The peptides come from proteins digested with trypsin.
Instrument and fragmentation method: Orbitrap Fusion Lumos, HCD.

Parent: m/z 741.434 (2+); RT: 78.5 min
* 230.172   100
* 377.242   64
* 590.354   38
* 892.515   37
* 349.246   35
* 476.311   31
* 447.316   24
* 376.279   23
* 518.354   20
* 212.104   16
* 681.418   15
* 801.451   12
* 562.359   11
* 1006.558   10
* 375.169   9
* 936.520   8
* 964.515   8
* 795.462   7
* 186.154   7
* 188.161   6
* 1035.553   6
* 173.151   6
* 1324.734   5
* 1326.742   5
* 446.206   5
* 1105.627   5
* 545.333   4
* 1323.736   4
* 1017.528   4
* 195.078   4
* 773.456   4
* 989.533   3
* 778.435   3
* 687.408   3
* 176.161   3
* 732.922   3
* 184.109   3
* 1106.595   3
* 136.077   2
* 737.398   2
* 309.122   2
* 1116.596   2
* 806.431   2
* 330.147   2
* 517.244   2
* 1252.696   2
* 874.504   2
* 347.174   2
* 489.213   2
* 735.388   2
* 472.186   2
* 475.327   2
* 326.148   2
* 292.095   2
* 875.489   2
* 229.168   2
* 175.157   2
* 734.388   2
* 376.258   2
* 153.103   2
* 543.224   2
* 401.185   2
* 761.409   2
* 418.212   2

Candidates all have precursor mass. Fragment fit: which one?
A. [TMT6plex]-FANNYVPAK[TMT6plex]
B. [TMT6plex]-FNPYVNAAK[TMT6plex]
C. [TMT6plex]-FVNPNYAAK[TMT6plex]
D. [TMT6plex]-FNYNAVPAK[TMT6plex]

(C)
Matches among the b and y ions: 6 for A, 8 for B, 16 for C and 6 for D.

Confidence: firm, 99%
Fragment matches:
intact tag 230.172
b1 377.242
b3 590.354
y6 892.515
a1 349.246
b2 476.311
y2 447.316
y1 376.279
y3 518.354
int NP 212.104
y4 681.418
b5 801.451
a3 562.359
y7 1006.558
int PNY 375.169
a6 936.520
b6 964.515
y5 795.462
b7 1035.553
int PNYA 446.206
y8 1105.627
a5 773.456
y7-NH3 989.533
y5-NH3 778.435
b4 687.408
parent-NH3++ 732.922
int NP-CO 184.109
b8 1106.595
immonium Y 136.077
int PNYAA 517.244
int NPNY 489.213
int NPN 326.148
y6-NH3 875.489